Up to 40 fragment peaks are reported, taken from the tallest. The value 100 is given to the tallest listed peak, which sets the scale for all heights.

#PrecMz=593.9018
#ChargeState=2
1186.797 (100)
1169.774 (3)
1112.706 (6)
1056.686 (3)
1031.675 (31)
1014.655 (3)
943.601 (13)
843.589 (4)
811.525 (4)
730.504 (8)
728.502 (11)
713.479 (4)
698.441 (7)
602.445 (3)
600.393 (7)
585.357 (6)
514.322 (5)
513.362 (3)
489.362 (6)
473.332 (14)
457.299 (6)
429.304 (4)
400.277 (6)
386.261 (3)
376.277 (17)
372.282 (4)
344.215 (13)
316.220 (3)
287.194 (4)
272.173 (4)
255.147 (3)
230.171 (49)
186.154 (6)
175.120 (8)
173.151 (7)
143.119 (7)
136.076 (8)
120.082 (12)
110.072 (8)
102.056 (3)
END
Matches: {"(+229.16)-NLGALLK(+229.16)": "99%"}
PTMs: a TMT 6/10/11-plex tag on the N-terminus and a TMT 6/10/11-plex tag on K7
Elemental formula: C49[13C]8H101N11[15N]2O13
Cleavages seen: 6 of 6
Protein match: 30S ribosomal protein S1 (rpsA, Q0KDH6)
Position in protein: 550-556
Protein's organism: Cupriavidus necator
Peptide ends: one end was not made by the enzyme
Fragment annotation:
| m/z | ion |
|---|---|
| 230.171 | tag ion |
| 316.220 | a1 |
| 344.215 | b1 |
| 376.277 | y1 |
| 429.304 | a2 |
| 457.299 | b2 |
| 489.362 | y2 |
| 514.322 | b3 |
| 585.357 | b4 |
| 602.445 | y3 |
| 698.441 | b5 |
| 713.479 | y5-NH3 |
| 730.504 | y5 |
| 811.525 | b6 |
| 843.589 | y6 |
| 1186.797 | prec |

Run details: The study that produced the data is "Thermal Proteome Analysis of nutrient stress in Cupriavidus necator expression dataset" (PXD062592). Taxon: Cupriavidus necator H16. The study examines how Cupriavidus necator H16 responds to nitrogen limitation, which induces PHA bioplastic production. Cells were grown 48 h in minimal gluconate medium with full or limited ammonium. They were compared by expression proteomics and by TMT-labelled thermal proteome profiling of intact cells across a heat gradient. Sample conditions: strain: H16; material: cells. The peptides come from proteins digested with trypsin. Spectra were acquired on Q Exactive. Note that fragments of known charge are reported as if singly charged.